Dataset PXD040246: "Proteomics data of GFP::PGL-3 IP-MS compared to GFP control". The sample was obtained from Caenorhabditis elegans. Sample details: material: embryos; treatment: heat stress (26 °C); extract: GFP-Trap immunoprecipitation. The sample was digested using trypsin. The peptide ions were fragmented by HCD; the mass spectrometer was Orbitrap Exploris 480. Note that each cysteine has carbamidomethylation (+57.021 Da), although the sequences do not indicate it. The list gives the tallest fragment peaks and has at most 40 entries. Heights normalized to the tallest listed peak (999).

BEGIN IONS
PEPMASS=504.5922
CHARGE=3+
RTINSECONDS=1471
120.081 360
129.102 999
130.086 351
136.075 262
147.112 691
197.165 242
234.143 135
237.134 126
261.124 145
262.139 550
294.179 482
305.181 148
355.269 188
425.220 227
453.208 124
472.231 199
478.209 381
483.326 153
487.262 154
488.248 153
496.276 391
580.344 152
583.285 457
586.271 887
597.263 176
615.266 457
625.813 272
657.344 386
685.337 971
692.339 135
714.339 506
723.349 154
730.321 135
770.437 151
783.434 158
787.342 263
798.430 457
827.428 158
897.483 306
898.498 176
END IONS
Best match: RWENVIVHTDDK
Confidence in the match: 99%
Modifications: none; Precursor mass error: +1.3 ppm; Bond coverage: 8 of 11; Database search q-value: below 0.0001; From protein: E3 ubiquitin-protein ligase hecd-1 (hecd-1, V6CLA2); Measured neutral mass: 1510.755 Da; Order not shown by the fragments: R1-E3, T9-D10
Peak annotations: 129.102: y1-H2O, 130.086: y1-NH3, 147.112: y1, 237.134: internal-VH, 262.139: y2, 453.208: internal-VHTD, 472.231: b3, 478.209: y4, 586.271: b4, 597.263: y5-H2O, 615.266: y5, 625.813: b10 2+, 657.344: a5, 685.337: b5, 714.339: y6, 798.430: b6, 827.428: y7, 897.483: b7